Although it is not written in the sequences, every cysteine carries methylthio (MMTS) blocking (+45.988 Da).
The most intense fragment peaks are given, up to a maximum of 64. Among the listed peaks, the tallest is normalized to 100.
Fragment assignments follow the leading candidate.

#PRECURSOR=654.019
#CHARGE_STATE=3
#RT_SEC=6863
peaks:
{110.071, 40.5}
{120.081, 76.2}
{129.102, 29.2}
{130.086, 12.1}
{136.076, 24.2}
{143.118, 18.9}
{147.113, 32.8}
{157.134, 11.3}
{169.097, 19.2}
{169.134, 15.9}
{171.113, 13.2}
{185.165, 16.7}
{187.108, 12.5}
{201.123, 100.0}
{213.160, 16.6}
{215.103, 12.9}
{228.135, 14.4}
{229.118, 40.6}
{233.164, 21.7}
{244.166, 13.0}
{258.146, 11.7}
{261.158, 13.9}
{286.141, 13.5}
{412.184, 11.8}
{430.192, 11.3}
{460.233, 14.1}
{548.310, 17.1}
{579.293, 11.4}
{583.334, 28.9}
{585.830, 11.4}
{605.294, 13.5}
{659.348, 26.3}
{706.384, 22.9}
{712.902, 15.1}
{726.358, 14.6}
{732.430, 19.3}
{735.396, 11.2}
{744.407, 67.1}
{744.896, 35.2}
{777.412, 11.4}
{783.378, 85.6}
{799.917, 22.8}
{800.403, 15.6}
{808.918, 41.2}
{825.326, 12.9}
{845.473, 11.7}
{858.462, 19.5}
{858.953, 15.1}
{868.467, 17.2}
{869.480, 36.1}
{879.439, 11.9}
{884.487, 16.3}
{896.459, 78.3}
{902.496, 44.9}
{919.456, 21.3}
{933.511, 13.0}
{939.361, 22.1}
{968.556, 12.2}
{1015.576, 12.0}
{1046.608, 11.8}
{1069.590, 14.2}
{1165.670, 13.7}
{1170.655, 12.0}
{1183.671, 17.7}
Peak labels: F immonium 120.081; y1-18 129.102; y1-17 130.086; y1 147.113; a2 201.123; b2 229.118; y2-18 258.146; b4-18 412.184; b4 430.192; y12-18^2 583.334; y8 845.473; y9-18 884.487; y9 902.496; y10 1015.576; y11-17 1069.590; y12-18 1165.670; y12 1183.671
Suggested sequence: DINSISFPALGTGAINLEK
Confidence in the match: fairly high, 90%
Elemental formula: C87H142N22O29; Monoisotopic mass: 1959.0313 Da; Intensity explained: 32%; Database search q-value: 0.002; Source protein: Poly (ADP-ribose) polymerase family, member 9 (Parp9, A0A8I6AD67); Organism: Rattus norvegicus

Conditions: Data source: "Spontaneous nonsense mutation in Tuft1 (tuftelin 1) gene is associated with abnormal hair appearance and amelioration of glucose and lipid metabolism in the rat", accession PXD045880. Species: Rattus norvegicus. Recorded for this sample: strain: BXH6 recombinant inbred; material: liver; genotype: Tuft1 nonsense mutant. Enzymatic digestion was performed using trypsin. Acquired on Orbitrap Exploris 480 with HCD.